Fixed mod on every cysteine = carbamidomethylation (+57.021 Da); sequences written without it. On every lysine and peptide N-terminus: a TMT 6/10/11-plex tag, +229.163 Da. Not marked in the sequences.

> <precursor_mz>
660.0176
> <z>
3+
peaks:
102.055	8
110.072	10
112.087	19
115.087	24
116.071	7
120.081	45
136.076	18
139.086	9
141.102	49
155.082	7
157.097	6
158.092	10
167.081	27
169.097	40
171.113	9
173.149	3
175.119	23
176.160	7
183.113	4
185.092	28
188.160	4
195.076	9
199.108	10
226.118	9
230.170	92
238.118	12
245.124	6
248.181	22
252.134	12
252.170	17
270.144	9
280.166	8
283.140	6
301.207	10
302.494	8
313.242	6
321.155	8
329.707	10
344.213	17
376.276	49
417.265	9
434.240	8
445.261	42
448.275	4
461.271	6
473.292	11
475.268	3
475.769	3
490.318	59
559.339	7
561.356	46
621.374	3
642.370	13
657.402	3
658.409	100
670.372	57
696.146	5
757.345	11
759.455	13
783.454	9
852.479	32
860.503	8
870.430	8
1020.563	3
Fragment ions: 141.102 [PA-CO internal]; 169.097 [PA internal]; 171.113 [TP-CO internal]; 199.108 [TP internal]; 226.118 [PQ internal]; 230.170 [whole tag]; 252.134 [PAT-H2O internal]; 270.144 [PAT internal]; 283.140 [PAN internal]; 329.707 [y4²⁺]; 344.213 [b1]; 376.276 [y1]; 417.265 [a2]; 445.261 [b2]; 473.292 [y2-NH3]; 490.318 [y2]; 561.356 [y3]; 642.370 [a4]; 658.409 [y4]; 670.372 [b4]; 759.455 [y5]; 783.454 [b5]; 852.479 [b6-H3PO4]; 860.503 [y6]; 1020.563 [b8-H3PO4]
Matches:
1. NTPQLS[+79.9663]PATTPANK, firm
Modified residues: phosphorylation on S6
Elemental formula: C77[13C]8H143N20[15N]2O29P
Error: -1.4 ppm
Explained intensity: 63%
Bonds covered: 10 of 13
Taxon: Homo sapiens

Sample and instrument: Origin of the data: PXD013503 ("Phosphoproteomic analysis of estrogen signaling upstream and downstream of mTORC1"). Biological source: Homo sapiens. Conditions of this sample: strain: MCF-7; material: cells; mixed conditions: estrogen; estrogen plus rapamycin. The mass spectrometer used for acquisition was Q Exactive.